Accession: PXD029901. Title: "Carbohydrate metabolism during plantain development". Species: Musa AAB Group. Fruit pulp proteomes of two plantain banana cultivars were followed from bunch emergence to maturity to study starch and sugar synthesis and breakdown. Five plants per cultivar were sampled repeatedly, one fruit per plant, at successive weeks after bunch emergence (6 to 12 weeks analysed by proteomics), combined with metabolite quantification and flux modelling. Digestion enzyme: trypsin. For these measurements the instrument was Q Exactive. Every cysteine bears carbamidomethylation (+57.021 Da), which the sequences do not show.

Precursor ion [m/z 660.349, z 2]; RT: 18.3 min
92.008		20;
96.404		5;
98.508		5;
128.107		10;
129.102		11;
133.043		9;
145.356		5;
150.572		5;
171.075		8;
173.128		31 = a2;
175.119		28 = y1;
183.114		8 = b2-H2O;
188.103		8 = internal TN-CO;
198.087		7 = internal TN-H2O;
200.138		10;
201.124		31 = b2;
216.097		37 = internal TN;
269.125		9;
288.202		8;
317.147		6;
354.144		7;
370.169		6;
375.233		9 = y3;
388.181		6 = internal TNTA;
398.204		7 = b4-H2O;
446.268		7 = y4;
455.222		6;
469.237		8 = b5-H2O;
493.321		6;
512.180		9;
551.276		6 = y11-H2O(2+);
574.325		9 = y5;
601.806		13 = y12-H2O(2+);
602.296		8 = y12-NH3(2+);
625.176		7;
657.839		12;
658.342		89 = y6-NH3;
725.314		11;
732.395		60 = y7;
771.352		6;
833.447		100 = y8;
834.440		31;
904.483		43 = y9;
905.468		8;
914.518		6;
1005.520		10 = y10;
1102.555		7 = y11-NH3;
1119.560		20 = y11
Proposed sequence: VTNTATGTQATVR
Probability correct: 99%
Also possible: -
Molecular formula: C53H94N18O21; Monoisotopic mass: 1318.6841 Da; Share of listed intensity explained: 71%; Bond coverage: 9 of 12; Measured neutral mass: 1318.683 Da